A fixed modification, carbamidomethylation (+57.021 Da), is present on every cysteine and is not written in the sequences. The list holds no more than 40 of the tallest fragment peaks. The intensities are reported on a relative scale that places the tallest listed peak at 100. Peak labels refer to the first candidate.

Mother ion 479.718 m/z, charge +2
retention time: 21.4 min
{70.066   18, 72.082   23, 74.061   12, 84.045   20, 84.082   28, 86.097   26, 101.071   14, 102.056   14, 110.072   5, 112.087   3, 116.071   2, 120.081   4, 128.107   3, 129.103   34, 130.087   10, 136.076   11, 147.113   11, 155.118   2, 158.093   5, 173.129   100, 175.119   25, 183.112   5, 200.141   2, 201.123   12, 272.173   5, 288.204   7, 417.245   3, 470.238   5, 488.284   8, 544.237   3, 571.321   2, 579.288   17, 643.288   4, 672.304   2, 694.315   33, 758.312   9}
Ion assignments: 175.119 y1 +R; 643.288 y5; 758.312 y6 +D; 201.123 b2 +TV; 158.093 y1-NH3; 579.288 y5-CH4SO; 694.315 y6-CH4SO; 183.112 b2-H2O; 74.061 a1; 173.129 a2; 72.082 imm V; 112.087 imm R-NH3; 136.076 imm Y
What it could be: {"TVDGYTM[+15.9949]R": "fairly high, 90%"}
Share of listed intensity explained: 53%
Cleavages seen: 3 of 7
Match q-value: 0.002
Stretches of unproven order: T1-V2, G4-M7

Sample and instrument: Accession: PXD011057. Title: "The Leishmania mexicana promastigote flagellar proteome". The sample was obtained from Leishmania mexicana MHOM/GT/2001/U1103. The study defines the protein composition of the Leishmania mexicana promastigote flagellum. Promastigotes were deflagellated by calcium shock and mechanical shearing; isolated flagella and deflagellated cell bodies were each split into detergent-soluble and detergent-insoluble fractions, and the four fractions were compared by label-free spectral index quantitation (SINQ) to find proteins enriched in each. Recorded for this sample: run type: fraction series; time: promastigote stage; material: deflagellated cell bodies; extract: detergent-soluble (1% octylglucoside supernatant); fraction: gel slice 3. Protease: trypsin. Instrument = Q Exactive.